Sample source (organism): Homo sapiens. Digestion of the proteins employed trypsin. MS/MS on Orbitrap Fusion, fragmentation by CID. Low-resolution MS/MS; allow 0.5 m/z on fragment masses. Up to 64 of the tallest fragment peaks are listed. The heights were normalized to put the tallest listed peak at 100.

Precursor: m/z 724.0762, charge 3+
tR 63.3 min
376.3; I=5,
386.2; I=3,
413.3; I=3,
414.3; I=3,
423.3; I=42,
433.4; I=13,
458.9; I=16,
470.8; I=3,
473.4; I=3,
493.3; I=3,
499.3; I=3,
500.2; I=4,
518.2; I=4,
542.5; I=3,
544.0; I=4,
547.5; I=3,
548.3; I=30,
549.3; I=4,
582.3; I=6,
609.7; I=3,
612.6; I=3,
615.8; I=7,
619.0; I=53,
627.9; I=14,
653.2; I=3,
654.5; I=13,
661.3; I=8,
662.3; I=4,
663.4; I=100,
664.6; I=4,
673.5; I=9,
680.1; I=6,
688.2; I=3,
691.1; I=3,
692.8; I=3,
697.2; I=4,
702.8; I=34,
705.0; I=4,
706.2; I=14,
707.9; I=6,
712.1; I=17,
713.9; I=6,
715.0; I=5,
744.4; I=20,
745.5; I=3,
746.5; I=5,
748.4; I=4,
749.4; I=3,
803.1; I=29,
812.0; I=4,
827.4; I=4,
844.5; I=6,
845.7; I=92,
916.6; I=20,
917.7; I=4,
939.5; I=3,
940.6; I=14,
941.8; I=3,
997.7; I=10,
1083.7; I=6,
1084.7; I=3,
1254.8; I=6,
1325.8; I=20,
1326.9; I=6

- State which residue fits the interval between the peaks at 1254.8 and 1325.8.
  The match is alanine (A): gap 71.0, residue mass 71.0.

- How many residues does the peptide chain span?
  18 residues long.

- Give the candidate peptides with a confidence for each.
  1. [TMT6plex]-SGVAEAPVGSK[Acetyl]APSIDGK[TMT6plex] (confidence 0.99)

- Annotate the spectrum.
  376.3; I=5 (y1+),
386.2; I=3 (n/a),
413.3; I=3 (n/a),
414.3; I=3 (n/a),
423.3; I=42 (y6++),
433.4; I=13 (y2+),
458.9; I=16 (y7++),
470.8; I=3 (n/a),
473.4; I=3 (b3+),
493.3; I=3 (n/a),
499.3; I=3 (b9++),
500.2; I=4 (n/a),
518.2; I=4 (n/a),
542.5; I=3 (n/a),
544.0; I=4 (n/a),
547.5; I=3 (n/a),
548.3; I=30 (y3+),
549.3; I=4 (y3+ 13C),
582.3; I=6 (n/a),
609.7; I=3 (n/a),
612.6; I=3 (n/a),
615.8; I=7 (y10++),
619.0; I=53 (y17+++ or b11-H2O++),
627.9; I=14 (b11++),
653.2; I=3 (n/a),
654.5; I=13 (b12-H2O++),
661.3; I=8 (y4+),
662.3; I=4 (y4+ 13C),
663.4; I=100 (b12++),
664.6; I=4 (n/a),
673.5; I=9 (b5+),
680.1; I=6 (n/a),
688.2; I=3 (n/a),
691.1; I=3 (n/a),
692.8; I=3 (n/a),
697.2; I=4 (n/a),
702.8; I=34 (n/a),
705.0; I=4 (n/a),
706.2; I=14 (n/a),
707.9; I=6 (n/a),
712.1; I=17 (b13++),
713.9; I=6 (n/a),
715.0; I=5 (n/a),
744.4; I=20 (b6+),
745.5; I=3 (b6+ 13C),
746.5; I=5 (n/a),
748.4; I=4 (y5+),
749.4; I=3 (n/a),
803.1; I=29 (b15-H2O++),
812.0; I=4 (b15++),
827.4; I=4 (n/a),
844.5; I=6 (n/a),
845.7; I=92 (y6+),
916.6; I=20 (y7+),
917.7; I=4 (y7+ 13C),
939.5; I=3 (n/a),
940.6; I=14 (b8+),
941.8; I=3 (n/a),
997.7; I=10 (b9+),
1083.7; I=6 (n/a),
1084.7; I=3 (n/a),
1254.8; I=6 (b11+),
1325.8; I=20 (b12+),
1326.9; I=6 (b12+ 13C)

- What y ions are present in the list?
  y1, y2, y3, y4, y5, y6, y7 and y10.

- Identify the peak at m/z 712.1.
  The peak at m/z 712.1 comes from b13++, that is, the first 13 residues (SGVAEAPVGSKAP), charge 2+.